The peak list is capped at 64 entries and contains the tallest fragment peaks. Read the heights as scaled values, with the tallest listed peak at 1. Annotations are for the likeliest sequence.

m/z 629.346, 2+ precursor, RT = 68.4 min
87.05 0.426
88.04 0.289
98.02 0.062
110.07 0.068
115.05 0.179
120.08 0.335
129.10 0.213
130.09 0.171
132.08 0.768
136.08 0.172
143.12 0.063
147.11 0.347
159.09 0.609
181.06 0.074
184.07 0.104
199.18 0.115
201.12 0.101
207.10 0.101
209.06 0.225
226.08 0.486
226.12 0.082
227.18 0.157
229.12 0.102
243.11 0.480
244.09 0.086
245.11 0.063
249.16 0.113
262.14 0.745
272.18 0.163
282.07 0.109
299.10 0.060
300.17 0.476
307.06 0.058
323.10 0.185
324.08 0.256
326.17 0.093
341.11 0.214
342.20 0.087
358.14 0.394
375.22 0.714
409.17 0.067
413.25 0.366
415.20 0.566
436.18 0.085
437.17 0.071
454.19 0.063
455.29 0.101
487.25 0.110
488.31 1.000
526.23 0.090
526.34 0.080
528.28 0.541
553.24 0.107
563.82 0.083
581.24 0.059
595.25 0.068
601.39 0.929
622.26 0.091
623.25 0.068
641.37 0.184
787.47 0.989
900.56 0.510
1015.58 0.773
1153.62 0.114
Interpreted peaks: 87.05 -> a1, 88.04 -> D immonium, 129.10 -> y1-H2O, 130.09 -> y1-NH3, 147.11 -> y1, 159.09 -> W immonium, 199.18 -> LL-CO internal, 201.12 -> DL-CO internal, 226.08 -> b2-NH3, 227.18 -> LL internal, 229.12 -> DL internal, 243.11 -> b2, 244.09 -> QD internal, 245.11 -> y2-NH3, 262.14 -> y2, 272.18 -> LW-CO internal, 300.17 -> LW internal, 341.11 -> b3-NH3, 342.20 -> LLD internal, 358.14 -> b3, 375.22 -> y3, 413.25 -> LWL internal, 415.20 -> DLW internal, 454.19 -> b4-NH3, 455.29 -> LLLD internal, 488.31 -> y4, 526.34 -> LWLL internal, 528.28 -> DLWL internal, 601.39 -> y5, 787.47 -> y6, 900.56 -> y7, 1015.58 -> y8
Candidate sequences:
1. NQDLWLLLDK | near certain
Modified residues: none
Explained intensity: 74%
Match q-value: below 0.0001
From protein: Ribonuclease H (rnhA, A0A7H8VML9)
Neutral mass: 1256.677 Da

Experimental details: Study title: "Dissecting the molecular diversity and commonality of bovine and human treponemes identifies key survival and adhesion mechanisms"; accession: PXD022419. Protease for the digest: trypsin. Tandem mass spectra were obtained on Q Exactive.